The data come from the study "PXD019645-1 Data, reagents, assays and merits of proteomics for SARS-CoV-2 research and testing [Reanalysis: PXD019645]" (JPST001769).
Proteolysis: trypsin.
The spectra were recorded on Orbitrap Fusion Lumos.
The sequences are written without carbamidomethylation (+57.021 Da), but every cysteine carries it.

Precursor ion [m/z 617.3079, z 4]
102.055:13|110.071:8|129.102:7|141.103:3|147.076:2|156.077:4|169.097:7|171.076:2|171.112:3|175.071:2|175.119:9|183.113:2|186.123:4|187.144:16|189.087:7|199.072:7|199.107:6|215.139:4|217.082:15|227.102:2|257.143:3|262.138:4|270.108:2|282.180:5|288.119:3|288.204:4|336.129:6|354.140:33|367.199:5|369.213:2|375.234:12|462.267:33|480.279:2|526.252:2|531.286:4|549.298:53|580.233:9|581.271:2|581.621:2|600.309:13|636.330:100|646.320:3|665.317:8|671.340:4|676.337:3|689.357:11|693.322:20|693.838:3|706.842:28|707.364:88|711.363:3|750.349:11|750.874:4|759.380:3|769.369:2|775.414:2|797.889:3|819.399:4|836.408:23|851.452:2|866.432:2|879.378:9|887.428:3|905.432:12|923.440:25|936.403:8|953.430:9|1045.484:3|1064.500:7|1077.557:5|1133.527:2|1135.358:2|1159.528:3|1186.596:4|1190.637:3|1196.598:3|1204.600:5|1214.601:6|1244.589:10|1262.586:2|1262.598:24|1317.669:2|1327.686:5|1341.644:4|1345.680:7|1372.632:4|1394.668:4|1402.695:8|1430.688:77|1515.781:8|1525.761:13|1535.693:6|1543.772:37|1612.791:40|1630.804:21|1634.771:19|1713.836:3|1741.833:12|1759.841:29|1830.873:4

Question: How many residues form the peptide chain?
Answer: It contains 24 residues.

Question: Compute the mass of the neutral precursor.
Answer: It is 2465.202 Da, since (m/z − 1.00728) × 4 gives that value.

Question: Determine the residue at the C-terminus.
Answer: Residue: arginine (R).

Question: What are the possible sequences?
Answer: TDHPEIGEGKPTPALSEASSSSIR, 0.99

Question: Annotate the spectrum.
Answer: imm. E at 102.055; imm. H at 110.071; internal PA-CO at 141.103; internal SS-CO at 147.076; internal PA at 169.097; internal IG at 171.112; internal SS at 175.071; y1 at 175.119; internal GK at 186.123; a2 at 189.087; b2-H2O at 199.072; internal PT at 199.107; b2 at 217.082; internal PE at 227.102; internal SEA-H2O at 270.108; internal PAL at 282.180; internal SEA at 288.119; y2 at 288.204; b3-H2O at 336.129; b3 at 354.140; internal PTPA at 367.199; internal PALS at 369.213; y3 at 375.234; y4 at 462.267; internal PTPAL at 480.279; internal PEIGE at 526.252; y5-H2O at 531.286; y5 at 549.298; b5 at 580.233; y6 at 636.330; y7-H2O at 689.357; b6 at 693.322; b14-H2O(2+) at 706.842; y7 at 707.364; y8 at 836.408; b8 at 879.378; y9-H2O at 905.432; y9 at 923.440; b9 at 936.403; b10 at 1064.500; y12-H2O at 1186.596; b12-H2O at 1244.589; b12 at 1262.598; b13-H2O at 1341.644; a14 at 1402.695; b14 at 1430.688; a15 at 1515.781; b15-H2O at 1525.761; b15 at 1543.772; b16-H2O at 1612.791; b16 at 1630.804; b17-H2O at 1741.833; b17 at 1759.841; b18 at 1830.873

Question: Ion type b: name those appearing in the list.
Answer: b2, b3, b5, b6, b8, b9, b10, b12, b14, b15, b16, b17 and b18.

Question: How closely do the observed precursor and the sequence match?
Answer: Compared with the calculated m/z (617.3081), the error amounts to -0.4 ppm.

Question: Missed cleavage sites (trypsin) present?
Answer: None.

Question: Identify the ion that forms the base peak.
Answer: The peak at m/z 636.330 comes from y6, that is, the last 6 residues (SSSSIR), charge 1+.